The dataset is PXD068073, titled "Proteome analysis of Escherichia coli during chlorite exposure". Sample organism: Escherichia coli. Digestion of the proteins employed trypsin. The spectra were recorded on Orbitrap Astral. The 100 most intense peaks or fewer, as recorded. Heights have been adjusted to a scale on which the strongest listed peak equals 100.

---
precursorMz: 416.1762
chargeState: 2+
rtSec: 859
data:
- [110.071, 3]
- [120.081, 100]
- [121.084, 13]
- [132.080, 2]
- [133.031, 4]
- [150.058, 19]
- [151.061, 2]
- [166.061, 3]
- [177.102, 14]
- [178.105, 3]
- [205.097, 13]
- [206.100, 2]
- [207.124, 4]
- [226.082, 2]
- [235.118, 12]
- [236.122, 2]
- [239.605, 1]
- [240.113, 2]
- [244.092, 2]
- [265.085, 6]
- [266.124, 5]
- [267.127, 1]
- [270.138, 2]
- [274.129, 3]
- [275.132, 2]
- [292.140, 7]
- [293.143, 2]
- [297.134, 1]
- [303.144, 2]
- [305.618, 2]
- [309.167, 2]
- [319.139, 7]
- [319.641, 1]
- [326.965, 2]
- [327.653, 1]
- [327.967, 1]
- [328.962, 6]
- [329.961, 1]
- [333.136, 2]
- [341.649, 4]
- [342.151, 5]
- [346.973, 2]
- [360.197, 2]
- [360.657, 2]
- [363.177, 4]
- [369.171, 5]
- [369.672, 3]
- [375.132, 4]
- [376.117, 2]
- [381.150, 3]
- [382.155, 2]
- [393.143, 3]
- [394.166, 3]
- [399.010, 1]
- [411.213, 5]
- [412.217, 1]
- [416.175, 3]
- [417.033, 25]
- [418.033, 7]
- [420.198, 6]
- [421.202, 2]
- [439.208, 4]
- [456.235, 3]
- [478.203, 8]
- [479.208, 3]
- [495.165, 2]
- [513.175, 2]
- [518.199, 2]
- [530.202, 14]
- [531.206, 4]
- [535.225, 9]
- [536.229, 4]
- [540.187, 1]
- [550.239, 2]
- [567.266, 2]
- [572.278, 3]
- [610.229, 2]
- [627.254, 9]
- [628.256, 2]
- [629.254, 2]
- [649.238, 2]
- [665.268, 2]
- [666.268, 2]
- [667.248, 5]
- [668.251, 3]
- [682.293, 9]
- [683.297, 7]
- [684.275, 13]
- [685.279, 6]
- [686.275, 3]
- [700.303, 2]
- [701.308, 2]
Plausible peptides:
* FGPHQDM, near certain, 99%
Molecular formula: C36H50N10O11S
Calculated monoisotopic mass: 830.3381 Da
Precursor error: -0.3 ppm
Matched intensity: 72%
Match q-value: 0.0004
Protein's organism: Escherichia coli
Observed mass: 830.338 Da
Peptide ends: one end was not made by the enzyme
Matched peaks: y1 150.058; y2 265.085; y3 393.143; y4 530.202; y5 627.254; y6 684.275; b2 205.097; b4 439.208; b5 567.266; b6 682.293; b6(2+) 341.649; y3-H2O 375.132; y3-NH3 376.117; y4-NH3 513.175; y5-NH3 610.229; y5-NH3(2+) 305.618; y6-H2O 666.268; y6-NH3 667.248; b5-NH3 550.239; b6-NH3 665.268; b6-NH3(2+) 333.136; a2 177.102; a4 411.213; precursor(2+) 416.175; PH-CO internal 207.124; PH internal 235.118; QD internal 244.092; HQ internal 266.124; GPH internal 292.140; PHQ internal 363.177; HQD internal 381.150; GPHQ internal 420.198; PHQD internal 478.203; imm. H 110.071; imm. F 120.081; imm. F isotope 121.084; y1 isotope 151.061; a2 isotope 178.105; b2 isotope 206.100; PH internal isotope 236.122; HQ internal isotope 267.127; GPH internal isotope 293.143; HQD internal isotope 382.155; a4 isotope 412.217; GPHQ internal isotope 421.202; PHQD internal isotope 479.208; y4 isotope 531.206; y5 isotope 628.256; y5 2nd isotope 629.254; y6-NH3 isotope 668.251; b6 isotope 683.297; y6 isotope 685.279